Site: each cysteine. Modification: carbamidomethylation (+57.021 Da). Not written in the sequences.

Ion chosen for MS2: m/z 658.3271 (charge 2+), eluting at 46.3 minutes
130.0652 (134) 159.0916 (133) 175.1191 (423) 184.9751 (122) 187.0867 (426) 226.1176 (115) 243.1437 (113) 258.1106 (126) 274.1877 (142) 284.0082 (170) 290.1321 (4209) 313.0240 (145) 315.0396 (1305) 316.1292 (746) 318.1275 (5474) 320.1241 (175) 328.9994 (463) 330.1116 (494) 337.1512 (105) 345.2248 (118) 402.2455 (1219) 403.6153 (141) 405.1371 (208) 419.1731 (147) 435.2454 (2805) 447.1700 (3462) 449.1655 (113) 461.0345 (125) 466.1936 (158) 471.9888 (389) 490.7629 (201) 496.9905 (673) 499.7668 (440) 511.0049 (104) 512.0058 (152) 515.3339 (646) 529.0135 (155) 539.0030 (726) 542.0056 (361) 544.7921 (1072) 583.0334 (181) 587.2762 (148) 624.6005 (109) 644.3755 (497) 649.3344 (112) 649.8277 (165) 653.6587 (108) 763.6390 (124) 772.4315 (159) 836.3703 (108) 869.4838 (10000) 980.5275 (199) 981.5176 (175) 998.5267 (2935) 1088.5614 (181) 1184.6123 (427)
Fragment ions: 159.0916 [imm(W)]; 175.1191 [y1]; 226.1176 [int PQ]; 258.1106 [int QE]; 274.1877 [y2]; 290.1321 [a2]; 316.1292 [int WE]; 318.1275 [b2]; 345.2248 [y3]; 402.2455 [y4]; 419.1731 [a3]; 435.2454 [y8²⁺]; 447.1700 [b3]; 490.7629 [y9-H2O²⁺]; 499.7668 [y9²⁺]; 515.3339 [y5]; 644.3755 [y6]; 772.4315 [y7]; 869.4838 [y8]; 998.5267 [y9]; 1184.6123 [y10]
Top candidate: MWEPQELGAVR
Confidence in the match: 0.99
Not ruled out: -
Modified residues: none | Calculated mass: 1314.6391 Da | Precursor mass error: +0.4 ppm | Intensity explained: 78% | Protein's organism: Homo sapiens | Measured neutral mass: 1314.640 Da | Order not shown by the fragments: none

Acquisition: The sample is from Homo sapiens. Fragmentation type: HCD.